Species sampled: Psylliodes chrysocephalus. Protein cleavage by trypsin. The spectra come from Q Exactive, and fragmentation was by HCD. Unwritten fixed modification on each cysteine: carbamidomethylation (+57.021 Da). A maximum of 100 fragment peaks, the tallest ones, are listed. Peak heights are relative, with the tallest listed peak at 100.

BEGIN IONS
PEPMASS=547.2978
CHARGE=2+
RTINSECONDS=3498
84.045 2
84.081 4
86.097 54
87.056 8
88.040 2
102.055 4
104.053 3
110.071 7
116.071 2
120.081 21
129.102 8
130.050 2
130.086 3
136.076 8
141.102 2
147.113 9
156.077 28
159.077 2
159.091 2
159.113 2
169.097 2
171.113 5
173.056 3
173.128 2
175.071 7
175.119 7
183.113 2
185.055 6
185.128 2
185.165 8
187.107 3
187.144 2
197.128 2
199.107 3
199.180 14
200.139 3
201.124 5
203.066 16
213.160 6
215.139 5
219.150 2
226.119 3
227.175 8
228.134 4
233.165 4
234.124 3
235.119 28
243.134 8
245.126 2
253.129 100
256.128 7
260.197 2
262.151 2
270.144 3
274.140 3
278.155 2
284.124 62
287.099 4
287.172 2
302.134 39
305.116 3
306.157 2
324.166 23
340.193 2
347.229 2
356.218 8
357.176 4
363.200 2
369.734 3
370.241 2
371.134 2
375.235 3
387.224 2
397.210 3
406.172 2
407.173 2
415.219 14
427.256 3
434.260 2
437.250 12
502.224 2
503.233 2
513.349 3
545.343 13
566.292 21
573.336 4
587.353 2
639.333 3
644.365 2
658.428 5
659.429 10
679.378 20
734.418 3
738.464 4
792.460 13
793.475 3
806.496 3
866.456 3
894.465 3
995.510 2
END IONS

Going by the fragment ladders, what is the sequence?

Precursor record: m/z 547.2978 | charge 2+ | neutral mass 1092.581 Da.

The y-ion series, read from the C-terminus, with a start of 19.018 (water plus a proton):
y1 156.077: +137.059 = H
y2 253.129: +97.052 = P
y3 324.166: +71.037 = A
y4 437.250: +113.084 = L/I
y5 566.292: +129.042 = E
y6 679.378: +113.086 = L/I
y7 792.460: +113.082 = L/I
Interval from the last y ion to the full peptide (MH+): 301.13 = a stretch that the mass alone does not identify

b-ion series, N-terminus onward, starting at 1.007 (a proton):
b2 203.066: +202.059 = a gap, perhaps A + M, or D + S
b3 302.134: +99.068 = V
b4 415.219: +113.085 = L/I

Sequence with mass gaps: [gap 202.059]VLLELAPH. Read L as L or I.

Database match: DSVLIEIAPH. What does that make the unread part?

DS weighs 202.059, for the gap of 202.059.
Its calculated mass is 1092.582 Da, and the precursor gives 1092.581.

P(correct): 99%
Annotated peaks:
156.08,y1
253.13,y2
324.17,y3
437.25,y4
566.29,y5
679.38,y6
340.19,y6^2+
792.46,y7
203.07,b2
302.13,b3
415.22,b4
235.12,y2-H2O
306.16,y3-H2O
185.06,b2-H2O
284.12,b3-H2O
397.21,b4-H2O
639.33,b6-H2O
88.04,a1
175.07,a2
274.14,a3
387.22,a4
141.10,int(AP-CO)
159.11,int(SV-CO)
169.10,int(AP)
185.13,int(IA)
185.17,int(VL-CO)
187.11,int(SV)
199.18,int(LI-CO)
213.16,int(VL)
215.14,int(IE-CO)
227.18,int(LI)
243.13,int(IE)
356.22,int(LIE)
427.26,int(IEIA)
84.05,imm E-H2O
86.10,imm L/I
102.06,imm E
110.07,imm H